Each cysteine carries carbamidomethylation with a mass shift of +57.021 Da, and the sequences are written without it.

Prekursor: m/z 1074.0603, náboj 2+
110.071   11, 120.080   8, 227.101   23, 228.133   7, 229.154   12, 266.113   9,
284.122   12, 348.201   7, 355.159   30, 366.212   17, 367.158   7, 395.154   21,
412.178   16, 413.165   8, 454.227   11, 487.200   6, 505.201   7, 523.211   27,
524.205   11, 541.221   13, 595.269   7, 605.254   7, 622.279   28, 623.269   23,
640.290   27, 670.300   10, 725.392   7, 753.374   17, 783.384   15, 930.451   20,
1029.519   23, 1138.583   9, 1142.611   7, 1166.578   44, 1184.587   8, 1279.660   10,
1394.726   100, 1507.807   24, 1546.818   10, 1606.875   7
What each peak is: 229.15 = y2, 366.21 = y3, 1184.59 = y10, 1394.73 = y12, 1507.81 = y13, 1606.88 = y14, 284.12 = b3, 413.17 = b4, 541.22 = b5, 640.29 = b6, 753.37 = b7, 348.20 = y3-H2O, 1166.58 = y10-H2O, 1279.66 = y11-H2O, 266.11 = b3-H2O, 395.15 = b4-H2O, 523.21 = b5-H2O, 622.28 = b6-H2O, 623.27 = b6-NH3, 227.10 = PE internal, 228.13 = QV internal, 355.16 = PEQ internal, 412.18 = GPEQ internal, 454.23 = PEQV internal, 670.30 = PINSEE internal, 110.07 = immonium H, 120.08 = immonium F
Best hit: EGPEQVIPINSEELFVHPL
Chance of being right: 90%
Other candidates: none
Calculated mass: 2146.0946 Da
Error: +5.3 ppm
Matched intensity: 80%
Cleavages seen: 8 of 18
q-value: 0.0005
Observed mass: 2146.106 Da
Cleavage: one end was not made by the enzyme
Stretches of unproven order: E1-P3, P8-I9, N10-V16, P18-L19

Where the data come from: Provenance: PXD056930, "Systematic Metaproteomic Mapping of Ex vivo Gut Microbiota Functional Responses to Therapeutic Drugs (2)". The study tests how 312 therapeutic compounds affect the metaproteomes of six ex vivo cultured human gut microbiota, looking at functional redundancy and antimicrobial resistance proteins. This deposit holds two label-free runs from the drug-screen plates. Sample details: organism: human gut metagenome; material: feces (ex vivo cultured gut microbiota). The proteins had been digested by trypsin. Instrument = Orbitrap Exploris 480; fragmentation = HCD.